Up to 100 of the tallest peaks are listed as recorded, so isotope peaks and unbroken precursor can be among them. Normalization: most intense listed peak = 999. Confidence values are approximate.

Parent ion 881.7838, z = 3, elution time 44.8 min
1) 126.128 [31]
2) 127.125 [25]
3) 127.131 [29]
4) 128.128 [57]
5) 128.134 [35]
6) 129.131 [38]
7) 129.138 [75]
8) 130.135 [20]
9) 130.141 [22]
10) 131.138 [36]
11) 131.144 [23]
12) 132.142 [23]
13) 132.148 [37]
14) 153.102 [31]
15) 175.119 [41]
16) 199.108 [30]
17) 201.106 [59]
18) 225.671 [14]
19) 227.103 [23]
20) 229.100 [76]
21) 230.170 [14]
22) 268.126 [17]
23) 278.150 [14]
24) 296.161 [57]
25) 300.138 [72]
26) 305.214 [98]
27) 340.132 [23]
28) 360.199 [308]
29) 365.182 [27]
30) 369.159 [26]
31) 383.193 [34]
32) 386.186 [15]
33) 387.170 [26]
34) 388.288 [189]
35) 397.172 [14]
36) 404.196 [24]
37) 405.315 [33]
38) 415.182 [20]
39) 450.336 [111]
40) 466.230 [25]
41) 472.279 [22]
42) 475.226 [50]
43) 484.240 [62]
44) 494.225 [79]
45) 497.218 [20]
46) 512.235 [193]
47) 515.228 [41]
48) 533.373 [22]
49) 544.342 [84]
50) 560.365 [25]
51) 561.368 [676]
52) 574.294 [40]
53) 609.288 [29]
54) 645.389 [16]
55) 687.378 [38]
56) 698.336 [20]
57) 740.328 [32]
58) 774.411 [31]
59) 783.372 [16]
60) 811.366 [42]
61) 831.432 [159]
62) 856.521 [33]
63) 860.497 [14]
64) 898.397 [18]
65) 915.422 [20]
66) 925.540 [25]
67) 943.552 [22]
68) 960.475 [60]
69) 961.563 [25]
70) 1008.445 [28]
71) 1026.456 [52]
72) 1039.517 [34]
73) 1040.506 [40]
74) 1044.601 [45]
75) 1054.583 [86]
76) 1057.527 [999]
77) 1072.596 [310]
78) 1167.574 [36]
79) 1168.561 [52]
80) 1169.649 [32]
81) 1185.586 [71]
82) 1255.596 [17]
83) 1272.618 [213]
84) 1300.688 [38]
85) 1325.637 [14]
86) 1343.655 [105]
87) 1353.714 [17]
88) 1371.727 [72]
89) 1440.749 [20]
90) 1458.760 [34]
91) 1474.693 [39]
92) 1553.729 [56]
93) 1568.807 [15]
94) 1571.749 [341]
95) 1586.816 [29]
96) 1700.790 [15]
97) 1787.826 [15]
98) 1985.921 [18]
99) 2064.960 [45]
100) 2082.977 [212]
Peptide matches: {"K(tmtpro)QPPTSEPMASQPEGSLVDGQR": "90%", "(tmtpro)-KQPPTSEPMASQPEGSLVDGQR": "5%"}
Mods: a TMTpro tag on K1 | Formula: C105[13C]7H184N30[15N]2O39S | Monoisotopic mass: 2642.3295 Da | Precursor mass error: +0.0 ppm | Share of listed intensity explained: 86% | Bonds covered: 18 of 21 | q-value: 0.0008 | Organism: Rattus norvegicus
Fragment annotation under the best match:
ion	m/z
y10	1057.53
b2	561.37
y15	1571.75
b7	1072.60
y3	360.20
y12	1272.62
y20	2082.98
PPTSE internal	512.24
y8	831.43
y13	1343.66
intact tag	305.21
b7-H2O	1054.58
b2-NH3	544.34
PM internal	229.10
reporter ion	129.14
b10	1371.73
PMA internal	300.14
y11	1185.59
PEGSL internal	484.24
y9	960.48
PM-CO internal	201.11
PPT internal	296.16
reporter ion	128.13
y15-H2O	1553.73
y11-NH3	1168.56
y4	475.23
a7	1044.60
y20-H2O	2064.96
y1	175.12
PMASQ internal	515.23
y10-NH3	1040.51
y5	574.29
y14	1474.69
b9	1300.69
reporter ion	129.13
y6	687.38
reporter ion	132.15
reporter ion	131.14
y11-H2O	1167.57
reporter ion	128.13
b11	1458.76
y10-H2O	1039.52
PPTS internal	383.19
b5	856.52
a1	405.32
b8	1169.65
reporter ion	126.13
y7	774.41
PT internal	199.11
PPTSEP internal	609.29
reporter ion	127.13
b12	1586.82
PMAS internal	387.17
reporter ion	127.13
b6-H2O	925.54
reporter ion	132.14
EP internal	227.10
reporter ion	131.14
b6	943.55
a2	533.37
b6(2+)	472.28
reporter ion	130.14
reporter ion	130.14
PTSE internal	415.18
b11-H2O	1440.75
y19	1985.92
b10-H2O	1353.71
y12-NH3	1255.60
y16	1700.79
y17	1787.83
b12-H2O	1568.81
PPT-H2O internal	278.15
y13-H2O	1325.64

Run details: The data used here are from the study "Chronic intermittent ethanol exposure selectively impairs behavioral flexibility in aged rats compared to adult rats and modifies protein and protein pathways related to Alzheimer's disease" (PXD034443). The sample is from Rattus norvegicus. The sample: material: hippocampus; time: young adult (8 weeks old at start); tmt mix: ethanol gavage and water gavage rats; fraction: 11. Cleavage enzyme: trypsin. Note that the instrument was Q Exactive HF.